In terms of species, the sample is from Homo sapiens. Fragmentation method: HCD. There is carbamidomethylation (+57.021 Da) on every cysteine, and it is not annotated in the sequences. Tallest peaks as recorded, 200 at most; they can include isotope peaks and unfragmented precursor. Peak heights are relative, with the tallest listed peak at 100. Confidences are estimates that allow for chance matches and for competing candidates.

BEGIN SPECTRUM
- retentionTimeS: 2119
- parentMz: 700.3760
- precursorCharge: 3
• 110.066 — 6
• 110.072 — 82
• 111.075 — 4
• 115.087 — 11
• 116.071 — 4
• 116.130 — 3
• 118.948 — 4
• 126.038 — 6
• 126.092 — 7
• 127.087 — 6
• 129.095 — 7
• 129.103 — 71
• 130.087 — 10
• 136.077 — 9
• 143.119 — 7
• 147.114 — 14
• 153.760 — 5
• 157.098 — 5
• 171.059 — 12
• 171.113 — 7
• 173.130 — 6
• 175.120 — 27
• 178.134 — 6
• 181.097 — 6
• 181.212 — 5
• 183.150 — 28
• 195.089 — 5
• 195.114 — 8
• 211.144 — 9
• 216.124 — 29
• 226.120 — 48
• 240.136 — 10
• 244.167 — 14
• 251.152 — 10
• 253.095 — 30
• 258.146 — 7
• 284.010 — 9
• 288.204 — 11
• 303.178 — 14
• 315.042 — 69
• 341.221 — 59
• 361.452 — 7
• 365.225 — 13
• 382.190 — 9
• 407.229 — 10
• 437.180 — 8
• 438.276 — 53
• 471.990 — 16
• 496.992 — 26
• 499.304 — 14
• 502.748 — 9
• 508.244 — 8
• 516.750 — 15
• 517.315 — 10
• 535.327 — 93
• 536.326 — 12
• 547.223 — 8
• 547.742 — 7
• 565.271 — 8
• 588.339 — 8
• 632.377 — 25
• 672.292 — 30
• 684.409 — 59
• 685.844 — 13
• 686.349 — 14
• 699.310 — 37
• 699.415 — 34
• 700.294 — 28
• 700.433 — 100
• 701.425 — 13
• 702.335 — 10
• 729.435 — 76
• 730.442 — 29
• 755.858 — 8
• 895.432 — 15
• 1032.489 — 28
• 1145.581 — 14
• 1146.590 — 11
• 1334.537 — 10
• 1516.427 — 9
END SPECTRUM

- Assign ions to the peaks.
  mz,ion
535.327,y5
110.072,immonium H
729.435,y7
129.103,y1-H2O
341.221,y3
438.276,y4
226.120,internal-PQ
730.442,y7 iso1
1032.489,b10
183.150,internal-LP-CO
632.377,y6
895.432,b9
516.750,b10²⁺
147.114,y1
244.167,y2
1145.581,b11
686.349,b13²⁺ iso1
685.844,b13²⁺
365.225,y7²⁺
536.326,y5 iso1
1146.590,b11 iso1
130.087,y1-NH3
251.152,internal-LH
240.136,b3-H2O
211.144,internal-LP
195.114,internal-PP
143.119,a2
171.113,b2
258.146,b3
111.075,immonium H iso1

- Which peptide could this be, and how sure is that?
  VASDANHSLHLPQPPPPPPK (99%)

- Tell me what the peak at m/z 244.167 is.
  The signal at m/z 244.167 corresponds to y2, namely the last 2 residues (PK), charge 1+.

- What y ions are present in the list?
  y1, y2, y3, y4, y5, y6 and y7.

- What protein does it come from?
  Zinc finger and BTB domain-containing protein 39 (ZBTB39, O15060), residues 189 to 208.